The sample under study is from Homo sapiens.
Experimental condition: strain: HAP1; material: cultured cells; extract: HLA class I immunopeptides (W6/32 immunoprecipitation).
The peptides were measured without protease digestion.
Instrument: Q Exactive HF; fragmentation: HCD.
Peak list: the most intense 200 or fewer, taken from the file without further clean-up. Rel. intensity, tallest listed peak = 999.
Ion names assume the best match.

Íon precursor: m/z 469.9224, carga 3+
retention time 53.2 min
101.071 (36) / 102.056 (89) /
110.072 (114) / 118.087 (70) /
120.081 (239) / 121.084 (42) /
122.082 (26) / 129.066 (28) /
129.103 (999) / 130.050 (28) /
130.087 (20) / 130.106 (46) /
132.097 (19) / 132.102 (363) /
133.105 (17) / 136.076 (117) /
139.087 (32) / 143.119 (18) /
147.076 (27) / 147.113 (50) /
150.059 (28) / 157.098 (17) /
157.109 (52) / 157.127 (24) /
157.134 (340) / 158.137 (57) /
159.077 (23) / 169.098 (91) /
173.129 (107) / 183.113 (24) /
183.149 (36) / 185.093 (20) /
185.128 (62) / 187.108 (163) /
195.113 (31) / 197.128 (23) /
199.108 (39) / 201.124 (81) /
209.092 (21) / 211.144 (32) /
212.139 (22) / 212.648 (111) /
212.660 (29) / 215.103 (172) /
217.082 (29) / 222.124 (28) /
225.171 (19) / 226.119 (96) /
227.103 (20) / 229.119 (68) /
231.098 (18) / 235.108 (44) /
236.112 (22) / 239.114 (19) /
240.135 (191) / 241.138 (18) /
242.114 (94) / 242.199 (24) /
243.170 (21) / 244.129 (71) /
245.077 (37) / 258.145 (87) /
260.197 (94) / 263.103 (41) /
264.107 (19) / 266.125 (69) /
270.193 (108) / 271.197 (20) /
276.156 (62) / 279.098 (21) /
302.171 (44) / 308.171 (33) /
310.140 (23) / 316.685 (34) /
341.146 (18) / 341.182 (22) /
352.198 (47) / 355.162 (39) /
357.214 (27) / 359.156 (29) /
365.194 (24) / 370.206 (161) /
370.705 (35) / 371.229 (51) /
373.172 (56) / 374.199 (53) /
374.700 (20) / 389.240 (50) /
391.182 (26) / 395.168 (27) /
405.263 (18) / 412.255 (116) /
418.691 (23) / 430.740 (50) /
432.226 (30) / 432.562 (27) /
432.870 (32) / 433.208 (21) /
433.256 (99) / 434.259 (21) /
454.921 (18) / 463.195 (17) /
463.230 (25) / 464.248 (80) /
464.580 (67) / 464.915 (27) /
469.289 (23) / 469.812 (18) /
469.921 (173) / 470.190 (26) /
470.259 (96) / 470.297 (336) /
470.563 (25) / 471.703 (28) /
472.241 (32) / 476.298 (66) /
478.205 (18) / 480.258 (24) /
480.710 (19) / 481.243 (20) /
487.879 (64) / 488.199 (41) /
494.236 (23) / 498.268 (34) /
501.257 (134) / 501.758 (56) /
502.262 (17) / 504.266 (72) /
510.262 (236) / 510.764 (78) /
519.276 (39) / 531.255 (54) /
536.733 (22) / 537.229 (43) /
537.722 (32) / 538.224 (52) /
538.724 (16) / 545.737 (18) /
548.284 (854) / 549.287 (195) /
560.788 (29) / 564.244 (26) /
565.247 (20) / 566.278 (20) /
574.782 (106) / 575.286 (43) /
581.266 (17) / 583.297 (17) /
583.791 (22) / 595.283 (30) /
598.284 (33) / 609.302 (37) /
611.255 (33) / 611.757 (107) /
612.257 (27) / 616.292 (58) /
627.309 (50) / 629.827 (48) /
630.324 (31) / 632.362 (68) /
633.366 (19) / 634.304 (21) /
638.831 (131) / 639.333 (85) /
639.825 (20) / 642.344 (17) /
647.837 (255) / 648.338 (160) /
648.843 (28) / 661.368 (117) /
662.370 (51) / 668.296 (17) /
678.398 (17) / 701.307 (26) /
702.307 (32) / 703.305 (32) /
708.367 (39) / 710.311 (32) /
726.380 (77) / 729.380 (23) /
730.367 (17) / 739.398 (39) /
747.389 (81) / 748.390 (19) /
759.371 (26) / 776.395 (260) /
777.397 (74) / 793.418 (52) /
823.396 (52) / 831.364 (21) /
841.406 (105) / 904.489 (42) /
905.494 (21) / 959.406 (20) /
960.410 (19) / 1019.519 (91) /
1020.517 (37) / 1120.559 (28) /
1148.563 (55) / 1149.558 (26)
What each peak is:
m/z 132.102: y1 +I
m/z 260.197: y2 +K
m/z 389.240: y3 +E
m/z 504.266: y4 +D
m/z 632.362: y5 +K
m/z 316.685: y5^2+
m/z 747.389: y6 +D
m/z 374.199: y6^2+
m/z 430.740: y7^2+ +L
m/z 270.193: b2 +RL
m/z 433.256: b3 +Y
m/z 548.284: b4 +D
m/z 661.368: b5 +L
m/z 776.395: b6 +D
m/z 904.489: b7 +K
m/z 1019.519: b8 +D
m/z 510.262: b8^2+
m/z 1148.563: b9 +E
m/z 574.782: b9^2+
m/z 638.831: b10^2+ +K
m/z 243.170: y2-NH3
m/z 371.229: y3-H2O
m/z 308.171: y5-NH3^2+
m/z 729.380: y6-H2O
m/z 730.367: y6-NH3
m/z 365.194: y6-H2O^2+
m/z 1120.559: y9-H2O
m/z 531.255: b4-NH3
m/z 759.371: b6-NH3
m/z 501.257: b8-H2O^2+
m/z 629.827: b10-H2O^2+
m/z 242.199: a2
m/z 405.263: a3
m/z 464.248: precursor-NH3^3+
m/z 469.921: precursor^3+
m/z 355.162: int(KDE-H2O)
m/z 357.214: int(LDK)
m/z 359.156: int(DKD)
m/z 373.172: int(KDE)
m/z 472.241: int(DLDK)
m/z 488.199: int(DKDE)
m/z 102.056: immonium E
m/z 136.076: immonium Y
m/z 133.105: y1 isotope
m/z 271.197: b2 isotope
m/z 374.700: y6^2+ isotope
m/z 434.259: b3 isotope
m/z 464.580: precursor-NH3^3+ isotope
m/z 464.915: precursor-NH3^3+ 2nd isotope
m/z 470.259: precursor^3+ isotope
m/z 501.758: b8-H2O^2+ isotope
m/z 502.262: b8-H2O^2+ 2nd isotope
m/z 510.764: b8^2+ isotope
m/z 549.287: b4 isotope
m/z 575.286: b9^2+ isotope
m/z 630.324: b10-H2O^2+ isotope
m/z 633.366: y5 isotope
m/z 639.333: b10^2+ isotope
m/z 662.370: b5 isotope
m/z 748.390: y6 isotope
m/z 777.397: b6 isotope
m/z 905.494: b7 isotope
m/z 1020.517: b8 isotope
m/z 1149.558: b9 isotope
Candidate: RLYDLDKDEKI (confidence 99%)
PTMs: none | Monoisotopic mass: 1406.7405 Da | Error: +3.4 ppm | Backbone bonds with an ion: 9 of 10 | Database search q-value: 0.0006 | Source protein: Calcineurin B homologous protein 1 (CHP1, Q99653) | Residues: 120-130 | Organism: Homo sapiens | Measured neutral mass: 1406.745 Da